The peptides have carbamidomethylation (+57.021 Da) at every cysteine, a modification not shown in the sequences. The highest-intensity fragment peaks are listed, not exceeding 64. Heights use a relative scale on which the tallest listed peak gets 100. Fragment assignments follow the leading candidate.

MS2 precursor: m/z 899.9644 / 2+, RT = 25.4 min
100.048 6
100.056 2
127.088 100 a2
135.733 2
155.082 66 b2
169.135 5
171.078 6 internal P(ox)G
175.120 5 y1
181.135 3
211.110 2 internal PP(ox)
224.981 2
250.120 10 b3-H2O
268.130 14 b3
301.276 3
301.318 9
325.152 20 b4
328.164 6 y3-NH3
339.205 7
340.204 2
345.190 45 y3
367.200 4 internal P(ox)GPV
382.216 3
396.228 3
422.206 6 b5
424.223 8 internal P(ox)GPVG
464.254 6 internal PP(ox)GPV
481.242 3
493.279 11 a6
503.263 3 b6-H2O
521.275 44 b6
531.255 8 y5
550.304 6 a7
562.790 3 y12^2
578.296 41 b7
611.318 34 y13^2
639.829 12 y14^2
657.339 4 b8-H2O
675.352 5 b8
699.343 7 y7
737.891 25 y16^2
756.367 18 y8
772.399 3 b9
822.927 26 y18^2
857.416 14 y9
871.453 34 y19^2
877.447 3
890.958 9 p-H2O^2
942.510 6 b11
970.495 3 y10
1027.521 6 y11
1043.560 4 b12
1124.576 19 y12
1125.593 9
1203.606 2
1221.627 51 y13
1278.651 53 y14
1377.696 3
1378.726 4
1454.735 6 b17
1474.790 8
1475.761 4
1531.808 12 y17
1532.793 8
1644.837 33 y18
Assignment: GPP(ox)GPVGPPGLTGPAGEP(ox)GR
Conf.: 0.75
Measured neutral mass: 1797.914 Da

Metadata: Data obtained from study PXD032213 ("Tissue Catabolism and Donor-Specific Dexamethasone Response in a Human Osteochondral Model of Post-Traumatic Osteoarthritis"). Organism(s): Homo sapiens. Experimental condition: material: explant culture medium; clinical group: normal (Collins grade 0-1); treatment: no treatment; time: pooled medium days 3-21; medium: low-glucose phenol red-free DMEM. Proteolysis was carried out with trypsin. The mass spectrometer used was Q Exactive HF-X, with HCD as the fragmentation method.